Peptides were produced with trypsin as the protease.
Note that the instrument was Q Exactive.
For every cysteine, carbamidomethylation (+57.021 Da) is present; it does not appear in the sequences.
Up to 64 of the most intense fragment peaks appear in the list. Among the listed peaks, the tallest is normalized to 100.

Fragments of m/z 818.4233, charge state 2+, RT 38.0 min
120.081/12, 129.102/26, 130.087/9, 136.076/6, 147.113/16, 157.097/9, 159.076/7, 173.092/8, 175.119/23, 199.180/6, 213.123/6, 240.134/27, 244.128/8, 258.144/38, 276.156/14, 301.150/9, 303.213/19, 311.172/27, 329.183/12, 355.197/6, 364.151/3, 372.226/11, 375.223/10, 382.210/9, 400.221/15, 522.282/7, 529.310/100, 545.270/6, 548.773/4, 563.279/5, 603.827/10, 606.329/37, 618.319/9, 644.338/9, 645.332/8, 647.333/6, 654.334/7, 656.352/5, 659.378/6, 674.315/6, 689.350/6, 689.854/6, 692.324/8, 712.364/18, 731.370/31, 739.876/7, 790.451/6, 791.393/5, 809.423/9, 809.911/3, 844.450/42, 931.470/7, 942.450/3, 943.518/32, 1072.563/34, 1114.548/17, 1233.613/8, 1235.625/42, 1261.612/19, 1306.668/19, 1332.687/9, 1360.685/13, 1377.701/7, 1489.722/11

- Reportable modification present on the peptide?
  No reportable modification.

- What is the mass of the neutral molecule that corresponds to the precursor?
  1634.832 Da, where the mass equals 2 times (m/z − 1.00728).

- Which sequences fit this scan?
    SAVGDGREGITAFVEK: strong

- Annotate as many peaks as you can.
  147.113 y1 | 276.156 y2 | 375.223 y3 | 603.827 y11^2 | 689.854 y13^2 | 159.076 b2 | 258.144 b3 | 942.450 b10 | 1114.548 b12 | 1261.612 b13 | 1360.685 b14 | 1489.722 b15 | 129.102 y1-18 | 130.087 y1-17 | 240.134 b3-18 | 548.773 b12-18^2 | 1233.613 a13 | 1332.687 a14 | 809.423 precursor-18^2 | 809.911 precursor-17^2 | 120.081 imm(F)
Probably co-isolated: GVTAAYEVLSDPEKR/2 at m/z 817.92, with 157.097 b2 | 175.119 y1 | 303.213 y2 | 329.183 b4 | 400.221 b5 | 529.310 y4 | 563.279 b6 | 644.338 y5 | 692.324 b7 | 731.370 y6 | 791.393 b8 | 844.450 y7 | 943.518 y8 | 1072.563 y9 | 1235.625 y10 | 1306.668 y11 | 1377.701 y12